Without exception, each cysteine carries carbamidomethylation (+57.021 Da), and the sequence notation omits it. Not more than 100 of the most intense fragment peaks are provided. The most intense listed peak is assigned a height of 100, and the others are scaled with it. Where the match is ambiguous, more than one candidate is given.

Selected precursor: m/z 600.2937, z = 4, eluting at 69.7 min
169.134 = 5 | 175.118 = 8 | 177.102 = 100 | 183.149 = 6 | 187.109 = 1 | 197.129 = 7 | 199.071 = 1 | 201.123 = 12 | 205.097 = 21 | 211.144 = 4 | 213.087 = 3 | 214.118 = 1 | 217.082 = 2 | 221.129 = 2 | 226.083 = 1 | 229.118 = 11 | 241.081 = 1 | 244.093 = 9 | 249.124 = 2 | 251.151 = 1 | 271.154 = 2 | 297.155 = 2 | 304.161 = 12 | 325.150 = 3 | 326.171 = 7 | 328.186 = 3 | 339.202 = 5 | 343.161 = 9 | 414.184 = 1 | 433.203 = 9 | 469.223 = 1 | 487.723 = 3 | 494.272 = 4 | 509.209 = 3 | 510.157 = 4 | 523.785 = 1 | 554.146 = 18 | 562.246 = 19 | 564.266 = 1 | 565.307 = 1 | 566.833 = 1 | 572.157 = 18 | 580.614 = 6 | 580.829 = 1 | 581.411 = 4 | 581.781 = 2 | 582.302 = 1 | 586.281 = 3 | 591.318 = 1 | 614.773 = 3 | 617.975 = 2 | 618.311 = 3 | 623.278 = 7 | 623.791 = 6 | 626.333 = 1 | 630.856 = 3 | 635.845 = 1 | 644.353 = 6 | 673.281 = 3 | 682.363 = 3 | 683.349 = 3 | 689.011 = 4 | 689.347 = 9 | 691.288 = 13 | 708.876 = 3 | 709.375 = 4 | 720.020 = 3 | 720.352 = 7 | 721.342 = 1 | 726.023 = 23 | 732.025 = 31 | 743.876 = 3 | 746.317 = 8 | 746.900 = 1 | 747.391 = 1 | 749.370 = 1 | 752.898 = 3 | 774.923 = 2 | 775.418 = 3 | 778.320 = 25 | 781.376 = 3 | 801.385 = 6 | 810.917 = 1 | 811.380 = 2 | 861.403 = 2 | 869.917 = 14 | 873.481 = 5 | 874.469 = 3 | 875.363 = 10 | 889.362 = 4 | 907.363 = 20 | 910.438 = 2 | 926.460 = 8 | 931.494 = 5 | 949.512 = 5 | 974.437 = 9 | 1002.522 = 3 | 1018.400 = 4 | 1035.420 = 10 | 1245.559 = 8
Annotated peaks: 175.12: y1 | 304.16: y2 | 433.20: y3 | 562.25: y4 | 691.29: y5 | 778.32: y6 | 907.36: y7 | 1035.42: y8 | 1245.56: y10 | 623.28: y10 2+ | 743.88: y12 2+ | 801.39: y13 2+ | 869.92: y14 2+ | 926.46: y15 2+ | 617.98: y15 3+ | 689.01: y17 3+ | 732.03: y18 3+ | 205.10: b2 | 810.92: b14 2+ | 673.28: y5-H2O | 1018.40: y8-NH3 | 509.21: y8-H2O 2+ | 614.77: y10-NH3 2+ | 861.40: y14-NH3 2+ | 910.44: b16-NH3 2+ | 177.10: a2 | 183.15: int(LP-CO) | 199.07: int(ES-H2O) | 211.14: int(LP) | 214.12: int(NV) | 217.08: int(ES) | 226.08: int(EN-H2O) | 244.09: int(EN) | 251.15: int(IH) | 325.15: int(ENV-H2O) | 339.20: int(PLQ) | 343.16: int(ENV) | 494.27: int(IHDK) | 618.31: y15 3+ 13C | 689.35: y17 3+ 13C
Top hit: GFENVIHDKLPLQESEEEER, probability 99%
Formula: C103H160N28O38
Precursor mass error: +0.4 ppm
Cleavages seen: 15 of 19
Source protein: Nuclear autoantigen Sp-100 (SP100, P23497)
Protein positions: 143-162
Order not fixed by the main ion series: G1-F2, N4-V5, K9-L10, P11-L12

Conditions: Species of origin: Homo sapiens. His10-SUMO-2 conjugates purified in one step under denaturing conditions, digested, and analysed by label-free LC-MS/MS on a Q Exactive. Recorded for this sample: strain: U2OS; treatment: hydroxyurea; time: 24 h; extract: His10-SUMO-2 conjugate purification (denaturing). Proteins were proteolysed with trypsin. Peptide fragmentation: HCD.